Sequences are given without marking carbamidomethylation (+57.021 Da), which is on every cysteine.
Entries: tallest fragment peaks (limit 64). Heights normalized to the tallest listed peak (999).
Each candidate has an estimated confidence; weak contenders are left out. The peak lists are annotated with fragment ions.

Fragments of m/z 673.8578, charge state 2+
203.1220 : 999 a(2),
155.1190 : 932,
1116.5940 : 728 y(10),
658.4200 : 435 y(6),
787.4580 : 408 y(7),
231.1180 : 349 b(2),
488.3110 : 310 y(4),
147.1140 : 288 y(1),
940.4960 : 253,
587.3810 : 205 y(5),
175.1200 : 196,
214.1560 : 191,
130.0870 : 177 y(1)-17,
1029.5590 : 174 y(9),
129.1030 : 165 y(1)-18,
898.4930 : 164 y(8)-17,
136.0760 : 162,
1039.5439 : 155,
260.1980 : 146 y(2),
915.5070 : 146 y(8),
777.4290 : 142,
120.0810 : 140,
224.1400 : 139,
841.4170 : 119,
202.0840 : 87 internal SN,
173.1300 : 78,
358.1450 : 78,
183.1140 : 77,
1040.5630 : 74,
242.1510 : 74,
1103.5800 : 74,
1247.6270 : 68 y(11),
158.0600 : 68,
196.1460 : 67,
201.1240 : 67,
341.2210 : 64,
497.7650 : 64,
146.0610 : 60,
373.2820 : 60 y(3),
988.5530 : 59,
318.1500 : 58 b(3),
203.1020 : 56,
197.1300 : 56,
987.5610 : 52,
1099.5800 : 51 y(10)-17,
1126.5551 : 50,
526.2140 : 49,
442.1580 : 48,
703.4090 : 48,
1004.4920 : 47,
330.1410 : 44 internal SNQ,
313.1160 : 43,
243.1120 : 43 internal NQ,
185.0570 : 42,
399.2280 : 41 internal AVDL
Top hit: VMSNQEAVDLIK
Estimated confidence: 99%
Lower-ranked matches: -
Elemental formula: C57H99N15O20S
Precursor error: +7.3 ppm
Matched intensity: 57%
Cleavages seen: 11 of 11
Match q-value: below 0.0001
Precursor neutral mass: 1345.701 Da

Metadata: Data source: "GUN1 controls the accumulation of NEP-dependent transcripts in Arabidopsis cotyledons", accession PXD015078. Biological source: Arabidopsis thaliana. Sample conditions: strain: Col-0; genotype: wild type; material: seedlings (cotyledons); treatment: lincomycin; time: 6 days after sowing; extract: soluble protein fraction. The peptides come from proteins digested with trypsin. Data were collected on Q Exactive.